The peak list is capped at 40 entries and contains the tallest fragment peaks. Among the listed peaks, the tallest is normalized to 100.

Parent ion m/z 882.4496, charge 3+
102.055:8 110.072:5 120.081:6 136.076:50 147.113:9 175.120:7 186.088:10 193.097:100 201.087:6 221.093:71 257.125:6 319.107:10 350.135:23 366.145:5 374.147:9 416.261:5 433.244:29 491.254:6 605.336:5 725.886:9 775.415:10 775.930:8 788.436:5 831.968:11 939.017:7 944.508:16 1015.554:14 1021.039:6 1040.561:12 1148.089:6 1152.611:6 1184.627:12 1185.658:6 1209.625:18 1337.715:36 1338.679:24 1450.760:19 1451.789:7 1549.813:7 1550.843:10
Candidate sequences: {"GYEAGQYDVIVIGAGHAGVEAALASAR": "high"}
Elemental formula: C116H181N33O38
Calculated monoisotopic mass: 2644.3245 Da
Mass error: +0.9 ppm
Share of listed intensity explained: 71%
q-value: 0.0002
Protein: tRNA uridine 5-carboxymethylaminomethyl modification enzyme MnmG (mnmG, P25812)
Position in protein: 2-28
Protein's organism: Bacillus subtilis
Precursor neutral mass: 2644.327 Da
Stretches of unproven order: G1-Y2, A4-Y7, D8-V9, G13-A14, G18-V19, E20-A26
Labelled peaks:
102.055 8 imm E
110.072 5 imm H
120.081 6 ?
136.076 50 imm Y
147.113 9 ?
175.120 7 y1
186.088 10 int GQ
193.097 100 a2
201.087 6 int EA
221.093 71 b2
257.125 6 int AGQ
319.107 10 ?
350.135 23 b3
366.145 5 ?
374.147 9 ?
416.261 5 ?
433.244 29 ?
491.254 6 ?
605.336 5 ?
725.886 9 y16^2
775.415 10 y17^2
775.930 8 ?
788.436 5 y8
831.968 11 y18^2
939.017 7 y20^2
944.508 16 y10
1015.554 14 y11
1021.039 6 ?
1040.561 12 ?
1148.089 6 b24-H2O^2
1152.611 6 y12
1184.627 12 ?
1185.658 6 ?
1209.625 18 y13
1337.715 36 y15
1338.679 24 ?
1450.760 19 y16
1451.789 7 ?
1549.813 7 ?
1550.843 10 ?

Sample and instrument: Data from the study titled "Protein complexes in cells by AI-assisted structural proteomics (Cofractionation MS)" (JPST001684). Sample: Bacillus subtilis subsp. subtilis str. 168. The study maps protein–protein interactions in Bacillus subtilis by combining in-cell crosslinking MS, co-fractionation MS and AlphaFold-Multimer structure prediction. In this co-fractionation dataset, lysates of cells crosslinked in vivo with DSSO and of untreated cells (three replicates each) were separated by size exclusion chromatography and fractions analysed by label-free LC-MS/MS to compare co-elution profiles. Experimental condition: strain: 168. Protease used: trypsin. The experiment used Q Exactive as its mass spectrometer.